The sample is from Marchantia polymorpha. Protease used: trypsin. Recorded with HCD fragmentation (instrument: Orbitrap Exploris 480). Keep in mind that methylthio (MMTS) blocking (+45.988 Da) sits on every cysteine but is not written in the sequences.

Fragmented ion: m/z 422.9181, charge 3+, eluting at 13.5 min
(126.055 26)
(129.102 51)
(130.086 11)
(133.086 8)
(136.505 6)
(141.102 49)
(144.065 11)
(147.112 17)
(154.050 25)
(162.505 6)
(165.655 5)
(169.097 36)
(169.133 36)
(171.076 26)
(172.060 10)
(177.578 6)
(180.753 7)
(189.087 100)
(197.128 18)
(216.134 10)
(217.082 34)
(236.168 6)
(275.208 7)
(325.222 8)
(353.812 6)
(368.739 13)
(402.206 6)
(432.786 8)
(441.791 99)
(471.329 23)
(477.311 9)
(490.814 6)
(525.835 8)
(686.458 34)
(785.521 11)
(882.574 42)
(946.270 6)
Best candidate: SEPAPVSKPVKK (secure)
Modifications: none | Mass error: -1.5 ppm | Source protein: ADP,ATP carrier protein (AXG93_3491s1200, A0A176VMV4) | Protein positions: 129-140 | Protein's organism: Marchantia polymorpha | Neutral mass: 1265.732 Da
Annotation: y1 = 147.112 | y2 = 275.208 | y4 = 471.329 | y4^2 = 236.168 | y6 = 686.458 | y7 = 785.521 | y8 = 882.574 | y8^2 = 441.791 | y9^2 = 477.311 | y10^2 = 525.835 | b2 = 217.082 | y1-H2O = 129.102 | y1-NH3 = 130.086 | y8-H2O^2 = 432.786 | a2 = 189.087 | internal PA-CO = 141.102 | internal PA = 169.097 | internal PV-CO = 169.133 | internal PV = 197.128 | internal SK = 216.134 | internal KPV = 325.222